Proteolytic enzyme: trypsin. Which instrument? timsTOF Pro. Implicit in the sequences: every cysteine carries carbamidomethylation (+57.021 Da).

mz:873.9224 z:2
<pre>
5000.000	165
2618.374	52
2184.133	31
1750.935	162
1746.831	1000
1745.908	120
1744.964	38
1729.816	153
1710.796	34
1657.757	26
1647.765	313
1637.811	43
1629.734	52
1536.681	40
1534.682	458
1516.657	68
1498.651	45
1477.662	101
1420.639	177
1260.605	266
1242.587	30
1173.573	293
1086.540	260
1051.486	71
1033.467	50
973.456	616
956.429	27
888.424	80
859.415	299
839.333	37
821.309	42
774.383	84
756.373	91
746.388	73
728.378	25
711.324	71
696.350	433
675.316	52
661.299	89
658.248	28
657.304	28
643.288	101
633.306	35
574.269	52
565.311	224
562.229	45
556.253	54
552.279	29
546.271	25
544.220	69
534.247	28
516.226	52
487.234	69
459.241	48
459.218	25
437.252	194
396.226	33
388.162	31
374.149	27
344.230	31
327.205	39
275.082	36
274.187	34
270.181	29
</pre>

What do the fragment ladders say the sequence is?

The precursor ion at m/z 873.9224 carries charge 2+, so its neutral mass is 1745.830 Da.

Here is the y series, read from the C-terminus and starting from water plus a proton (19.018):
y2 274.187: +255.169 = maybe R + V; order not shown
y3 437.252: +163.065 = Y
y4 565.311: +128.059 = Q
y5 696.350: +131.039 = M
y6 859.415: +163.065 = Y
y7 973.456: +114.041 = N
y8 1086.540: +113.084 = L/I
y9 1173.573: +87.033 = S
y10 1260.605: +87.032 = S
y11 1420.639: +160.034 = C(+57.02)
y12 1477.662: +57.023 = G
y13 1534.682: +57.020 = G
y14 1647.765: +113.083 = L/I
From: last y ion; to: whole peptide (MH+); difference: 99.07 = V

Reading from the N-terminal end, the b series starts at a proton (1.007):
b 270.181: +269.174 = maybe L/I + R; order not shown
b 327.205: +57.024 = G
b 487.234: +160.029 = C(+57.02)
b 574.269: +87.035 = S
b 661.299: +87.030 = S
b 774.383: +113.084 = L/I
b 888.424: +114.041 = N
b 1051.486: +163.062 = Y

What the steps support is VLGGCSSLNYMQY<gap 255.169>; they leave the rest open. Any L could be I.

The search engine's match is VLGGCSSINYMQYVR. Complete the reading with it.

255.169 = VR (calculated 255.170)
The whole peptide comes to 1745.823 Da, against 1745.830 measured.

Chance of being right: 99%
Fragment assignments: 274.187 is y2; 437.252 is y3; 565.311 is y4; 696.350 is y5; 859.415 is y6; 973.456 is y7; 1086.540 is y8; 1173.573 is y9; 1260.605 is y10; 1420.639 is y11; 1477.662 is y12; 1534.682 is y13; 1647.765 is y14; 270.181 is b3; 327.205 is b4; 487.234 is b5; 574.269 is b6; 661.299 is b7; 774.383 is b8; 888.424 is b9; 1051.486 is b10; 956.429 is y7-NH3; 1242.587 is y10-H2O; 1516.657 is y13-H2O; 556.253 is b6-H2O; 643.288 is b7-H2O; 756.373 is b8-H2O; 459.241 is a5; 546.271 is a6; 633.306 is a7; 746.388 is a8; 1746.831 is parent; 275.082 is int GGC; 388.162 is int LGGC